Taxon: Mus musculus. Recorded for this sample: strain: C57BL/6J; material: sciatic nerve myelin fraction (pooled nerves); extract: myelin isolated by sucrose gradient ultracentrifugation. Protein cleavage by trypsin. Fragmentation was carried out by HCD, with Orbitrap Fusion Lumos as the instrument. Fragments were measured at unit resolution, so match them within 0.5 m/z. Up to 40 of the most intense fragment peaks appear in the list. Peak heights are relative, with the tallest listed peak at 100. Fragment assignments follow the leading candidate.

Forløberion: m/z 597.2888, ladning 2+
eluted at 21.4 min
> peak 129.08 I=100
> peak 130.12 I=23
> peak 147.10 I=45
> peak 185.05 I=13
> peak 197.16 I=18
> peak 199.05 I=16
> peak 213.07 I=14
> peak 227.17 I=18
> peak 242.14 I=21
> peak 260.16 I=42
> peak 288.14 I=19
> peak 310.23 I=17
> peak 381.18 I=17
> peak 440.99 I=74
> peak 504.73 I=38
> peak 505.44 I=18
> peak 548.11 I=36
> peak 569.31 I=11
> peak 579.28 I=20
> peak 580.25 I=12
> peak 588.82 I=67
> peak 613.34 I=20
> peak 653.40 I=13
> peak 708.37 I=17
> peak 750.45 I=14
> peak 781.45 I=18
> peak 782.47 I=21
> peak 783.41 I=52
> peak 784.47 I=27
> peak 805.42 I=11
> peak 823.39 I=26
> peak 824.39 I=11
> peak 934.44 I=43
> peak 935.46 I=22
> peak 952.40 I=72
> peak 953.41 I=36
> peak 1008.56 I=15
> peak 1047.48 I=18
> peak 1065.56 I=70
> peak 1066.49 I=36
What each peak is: y1-H2O at 129.08; y8 at 952.40; y9 at 1065.56; y1 at 147.10; b8 at 934.44; y2 at 260.16; y9 isotope at 1066.49; y8 isotope at 953.41; y7 at 823.39; b8 isotope at 935.46; b2 at 242.14; y5 at 579.28; b9 at 1047.48; y6 at 708.37; b7 at 805.42; y7 isotope at 824.39
Peptide candidates:
1) KLEDECSELK: 0.99
Calculated mass: 1192.5646 Da
Error: -1.3 ppm
Bond coverage: 8 of 9
Residues whose order the peaks leave open: C6-S7